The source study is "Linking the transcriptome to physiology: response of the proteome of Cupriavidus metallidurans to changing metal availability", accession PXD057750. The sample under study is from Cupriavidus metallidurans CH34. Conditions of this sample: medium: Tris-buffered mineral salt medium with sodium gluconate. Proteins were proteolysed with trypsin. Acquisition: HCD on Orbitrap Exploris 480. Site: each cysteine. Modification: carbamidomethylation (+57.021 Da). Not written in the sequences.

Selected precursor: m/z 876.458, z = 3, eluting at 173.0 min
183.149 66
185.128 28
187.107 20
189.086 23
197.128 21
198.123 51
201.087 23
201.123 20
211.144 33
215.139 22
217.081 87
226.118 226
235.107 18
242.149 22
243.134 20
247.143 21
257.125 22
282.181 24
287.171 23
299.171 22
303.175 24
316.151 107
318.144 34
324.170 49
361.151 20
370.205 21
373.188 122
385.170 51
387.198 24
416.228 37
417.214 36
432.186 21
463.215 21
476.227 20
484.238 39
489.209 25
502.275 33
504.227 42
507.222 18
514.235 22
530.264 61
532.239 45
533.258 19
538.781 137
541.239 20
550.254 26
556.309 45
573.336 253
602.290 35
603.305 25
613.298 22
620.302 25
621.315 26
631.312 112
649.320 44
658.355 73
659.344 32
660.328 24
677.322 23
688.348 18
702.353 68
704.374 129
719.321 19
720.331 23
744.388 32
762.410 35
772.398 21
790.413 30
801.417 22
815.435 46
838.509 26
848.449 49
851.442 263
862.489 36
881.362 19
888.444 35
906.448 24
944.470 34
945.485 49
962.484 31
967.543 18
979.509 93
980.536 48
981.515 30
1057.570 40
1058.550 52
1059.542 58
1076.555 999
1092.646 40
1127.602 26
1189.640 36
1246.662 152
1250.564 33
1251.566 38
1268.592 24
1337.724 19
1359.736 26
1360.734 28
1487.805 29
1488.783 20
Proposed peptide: TDVFSVLGSYAGAIGIPQFMPTSLR - 99%
Explained intensity: 70% | Backbone bonds with an ion: 16 of 24 | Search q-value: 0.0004 | Source protein: Membrane-bound lytic murein transglycosylase B (mltB, Q1LQF8) | Neutral mass: 2626.352 Da | Stretches of unproven order: T1-D2, G8-S9, Y10-A11, G12-A13, P21-R25
Peak assignments:
1076.555: y9
851.442: y7
573.336: y5
226.118: internal PQ
1246.662: y11
538.781: y9++
704.374: y6
373.188: internal PQF
631.312: b6-H2O
316.151: b3
979.509: y8
217.081: b2
183.149: internal IP-CO
530.264: y9-NH3++
1059.542: y9-NH3
1058.550: y9-H2O
198.123: internal PQ-CO
532.239: b5-H2O
556.309: y5-NH3
649.320: b6
504.227: internal PQFM
417.214: y7-H2O++
1189.640: y10
888.444: b9-H2O
762.410: b7
211.144: internal IP
744.388: b7-H2O
962.484: y8-NH3
981.515: y19-NH3++
1487.805: y14
185.128: internal AI
1360.734: y12 isotope
550.254: b5
1359.736: y12
906.448: b9
287.171: y5++
189.086: a2
242.149: internal GAI
299.171: internal GAIG
801.417: b8-H2O
247.143: internal VF
463.215: b4
201.123: internal SL
187.107: internal SV
235.107: internal FS